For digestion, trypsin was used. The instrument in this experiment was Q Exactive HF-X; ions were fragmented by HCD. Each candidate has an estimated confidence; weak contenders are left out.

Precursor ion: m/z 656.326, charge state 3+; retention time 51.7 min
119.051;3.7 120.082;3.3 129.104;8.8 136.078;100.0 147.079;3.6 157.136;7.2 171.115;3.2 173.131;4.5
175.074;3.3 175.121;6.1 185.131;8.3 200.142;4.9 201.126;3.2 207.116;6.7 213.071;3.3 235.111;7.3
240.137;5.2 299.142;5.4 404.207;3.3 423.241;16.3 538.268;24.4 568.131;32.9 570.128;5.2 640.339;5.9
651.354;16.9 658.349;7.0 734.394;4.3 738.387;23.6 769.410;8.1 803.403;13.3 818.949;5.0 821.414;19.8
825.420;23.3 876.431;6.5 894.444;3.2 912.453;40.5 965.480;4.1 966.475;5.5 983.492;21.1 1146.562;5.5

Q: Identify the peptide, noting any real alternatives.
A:
#1 EKESLAYYASSSLDTFR (confidence 0.99)

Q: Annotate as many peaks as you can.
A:
  120.082 imm(F)
  136.078 imm(Y)
  147.079 int SS-CO
  157.136 int LA-CO
  173.131 int SL-CO
  175.074 int SS
  175.121 y1
  185.131 int LA
  201.126 int SL
  207.116 int AY-CO
  235.111 int AY
  240.137 b2-H2O
  404.207 y7-H2O(2+)
  423.241 y3
  538.268 y4
  640.339 b6-H2O
  651.354 y5
  658.349 b6
  738.387 y6
  803.403 b7-H2O
  821.414 b7
  825.420 y7
  894.444 y8-H2O
  912.453 y8
  965.480 y9-H2O
  966.475 b8-H2O
  983.492 y9
  1146.562 y10

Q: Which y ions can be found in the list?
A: y1, y3, y4, y5, y6, y7, y8, y9 and y10.

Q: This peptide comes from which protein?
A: Pitrilysin family protein (RAK27_06505, A0AAW9K1V1, Carnobacterium maltaromaticum), residues 293 to 309.

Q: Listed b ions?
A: b6 and b7.